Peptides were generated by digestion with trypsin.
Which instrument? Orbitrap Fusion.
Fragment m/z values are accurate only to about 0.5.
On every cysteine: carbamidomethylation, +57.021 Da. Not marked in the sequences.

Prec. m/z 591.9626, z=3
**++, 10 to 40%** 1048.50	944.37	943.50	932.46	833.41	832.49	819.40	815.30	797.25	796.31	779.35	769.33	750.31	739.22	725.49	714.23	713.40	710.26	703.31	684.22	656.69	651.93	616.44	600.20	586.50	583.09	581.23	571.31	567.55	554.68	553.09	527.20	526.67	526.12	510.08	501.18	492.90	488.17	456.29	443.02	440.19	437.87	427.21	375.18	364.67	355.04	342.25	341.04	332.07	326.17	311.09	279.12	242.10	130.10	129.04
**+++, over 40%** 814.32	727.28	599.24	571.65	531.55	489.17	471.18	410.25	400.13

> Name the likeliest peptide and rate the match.
RNEAQQSQETIDNLK (secure, 99%)

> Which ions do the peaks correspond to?
129.04 a1 or y1-H2O
242.10 y2-H2O
400.13 b3
471.18 b4
489.17 y4
581.23 b5-H2O
599.24 b5
600.20 b5 isotope
703.31 y6
710.26 b6-NH3
727.28 b6
796.31 b7-H2O
814.32 b7 or b14 2+
832.49 y7
833.41 y7 isotope